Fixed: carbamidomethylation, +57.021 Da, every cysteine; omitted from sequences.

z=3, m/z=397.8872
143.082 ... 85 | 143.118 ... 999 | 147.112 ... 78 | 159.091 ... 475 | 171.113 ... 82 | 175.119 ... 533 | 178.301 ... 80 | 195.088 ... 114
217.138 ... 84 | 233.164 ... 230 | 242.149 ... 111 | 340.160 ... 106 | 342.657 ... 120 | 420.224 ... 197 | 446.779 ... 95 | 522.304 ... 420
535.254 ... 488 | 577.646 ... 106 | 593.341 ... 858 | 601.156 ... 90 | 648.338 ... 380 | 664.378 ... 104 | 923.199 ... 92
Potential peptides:
1. AVAANTAASFIR 99%
Theoretical neutral mass: 1190.6408 Da
Explained intensity: 54%
Bonds covered: 6 of 11
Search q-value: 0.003
Protein match: Probable 26S proteasome regulatory subunit 6B (rpt-3, P46502)
Position in protein: 214-225
Organism: Caenorhabditis elegans
Precursor neutral mass: 1190.640 Da
Residues the ladder does not order: A1-V2, A4-T6, S9-I11
Fragment matches: 175.119 = y1, 522.304 = y4, 593.341 = y5, 664.378 = y6, 171.113 = b2, 242.149 = b3, 143.118 = a2, 143.082 = internal-AA

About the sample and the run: The specimen is from Caenorhabditis elegans. Sample details: material: whole worm lysate, RNA bait pulldown; time: gravid adult; medium: NGM plates with E. coli HB101. Cleavage enzyme: trypsin. Measured on Q Exactive. The peak lists were processed by MaxQuant, which moves fragments of known charge to their 1+ m/z.